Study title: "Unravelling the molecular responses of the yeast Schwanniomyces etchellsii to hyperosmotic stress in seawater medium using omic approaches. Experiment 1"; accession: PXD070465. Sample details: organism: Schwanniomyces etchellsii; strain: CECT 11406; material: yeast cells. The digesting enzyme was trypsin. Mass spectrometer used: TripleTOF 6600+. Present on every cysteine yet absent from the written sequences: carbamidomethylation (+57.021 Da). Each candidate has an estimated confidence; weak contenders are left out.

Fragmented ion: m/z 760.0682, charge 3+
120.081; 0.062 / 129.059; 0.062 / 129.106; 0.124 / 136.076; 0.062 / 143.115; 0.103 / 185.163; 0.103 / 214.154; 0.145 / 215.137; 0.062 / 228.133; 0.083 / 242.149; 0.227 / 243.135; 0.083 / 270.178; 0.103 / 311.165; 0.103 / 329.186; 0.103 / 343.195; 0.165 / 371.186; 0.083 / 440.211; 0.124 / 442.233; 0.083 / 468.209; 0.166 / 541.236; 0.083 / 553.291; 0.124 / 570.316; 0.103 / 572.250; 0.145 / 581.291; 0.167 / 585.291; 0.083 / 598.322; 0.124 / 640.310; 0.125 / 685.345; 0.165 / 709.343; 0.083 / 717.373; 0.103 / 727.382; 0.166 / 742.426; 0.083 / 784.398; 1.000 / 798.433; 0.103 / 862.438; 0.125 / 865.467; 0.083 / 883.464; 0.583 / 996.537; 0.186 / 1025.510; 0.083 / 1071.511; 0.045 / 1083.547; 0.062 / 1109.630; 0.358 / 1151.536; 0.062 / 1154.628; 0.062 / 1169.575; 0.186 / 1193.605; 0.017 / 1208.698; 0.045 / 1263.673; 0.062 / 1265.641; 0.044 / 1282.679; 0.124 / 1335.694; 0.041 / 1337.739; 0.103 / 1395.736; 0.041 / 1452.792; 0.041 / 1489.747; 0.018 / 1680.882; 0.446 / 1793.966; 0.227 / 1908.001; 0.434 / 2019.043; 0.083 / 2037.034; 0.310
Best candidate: AGLENLDIDEVLLVGGTSHTPK
Probability: 0.99
Competing matches: n/a
Modified residues: none; Molecular formula: C99H164N26O35; Theoretical neutral mass: 2277.1852 Da; Mass error: -1.1 ppm; Matched intensity: 69%; Cleavages seen: 12 of 21; Residues the ladder does not order: A1-L3, D7-I8, G16-K22
Peak labels: y8 at 784.40; y9 at 883.46; y16 at 1680.88; y18 at 1908.00; y11 at 1109.63; y19 at 2037.03; b3 at 242.15; y17 at 1793.97; y10 at 996.54; b11 at 1169.58; b6-NH3 at 581.29; y7 at 727.38; b5-NH3 at 468.21; a4 at 343.20; a3 at 214.15; b6 at 598.32; internal LVG at 270.18; y13 at 1337.74; internal NL at 228.13; internal LE at 243.14; b4 at 371.19; y9++ at 442.23; y9-H2O at 865.47; y19-H2O at 2019.04; internal LE-CO at 215.14; b11-H2O at 1151.54; y12 at 1208.70; b12-NH3 at 1265.64; b13 at 1395.74; y14 at 1452.79